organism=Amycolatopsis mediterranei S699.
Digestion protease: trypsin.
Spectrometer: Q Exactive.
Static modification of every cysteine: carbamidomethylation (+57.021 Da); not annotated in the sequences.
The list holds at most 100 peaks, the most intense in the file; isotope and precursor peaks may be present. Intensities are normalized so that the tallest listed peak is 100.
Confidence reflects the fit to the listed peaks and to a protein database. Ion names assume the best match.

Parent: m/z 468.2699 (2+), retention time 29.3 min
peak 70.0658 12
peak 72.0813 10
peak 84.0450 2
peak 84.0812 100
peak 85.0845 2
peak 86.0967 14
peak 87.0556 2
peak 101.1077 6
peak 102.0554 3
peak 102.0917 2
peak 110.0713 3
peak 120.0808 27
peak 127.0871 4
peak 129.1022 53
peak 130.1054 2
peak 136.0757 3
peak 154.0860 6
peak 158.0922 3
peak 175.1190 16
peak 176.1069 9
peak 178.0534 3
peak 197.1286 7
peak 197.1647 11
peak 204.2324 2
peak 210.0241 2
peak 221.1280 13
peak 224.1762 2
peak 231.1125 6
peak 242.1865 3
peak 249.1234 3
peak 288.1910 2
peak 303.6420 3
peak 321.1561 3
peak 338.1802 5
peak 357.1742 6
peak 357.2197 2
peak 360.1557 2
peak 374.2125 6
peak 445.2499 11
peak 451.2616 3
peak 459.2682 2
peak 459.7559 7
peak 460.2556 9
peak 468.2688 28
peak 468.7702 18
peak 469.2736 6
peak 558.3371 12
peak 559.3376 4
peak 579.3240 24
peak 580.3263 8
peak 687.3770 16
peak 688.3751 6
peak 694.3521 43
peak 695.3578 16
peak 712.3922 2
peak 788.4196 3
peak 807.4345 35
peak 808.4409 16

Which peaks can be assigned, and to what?
immonium K-NH3 at 84.0812, y5 at 694.3521, y6 at 807.4345, parent^2 at 468.2688, y4 at 579.3240, parent^2 iso1 at 468.7702, y1 at 175.1190, y6 iso1 at 808.4409, y5 iso1 at 695.3578, immonium L/I at 86.0967, y4 iso1 at 580.3263, parent-NH3^2 at 459.7559, a1 at 101.1077, parent^2 iso2 at 469.2736, internal LDQ at 357.1742, y2 at 338.1802, y2-NH3 at 321.1561, y3 at 451.2616, y1-NH3 at 158.0922, b2 at 242.1865, immonium Y at 136.0757, b2-H2O at 224.1762, immonium K-NH3 iso1 at 85.0845, parent-H2O^2 at 459.2682, immonium Q-NH3 at 84.0450

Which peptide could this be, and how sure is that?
{"KLDQLYR": "near certain"}

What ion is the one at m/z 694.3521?
At m/z 694.3521: y5, corresponding to the last 5 residues (DQLYR), charge 1+.

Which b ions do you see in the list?
b2.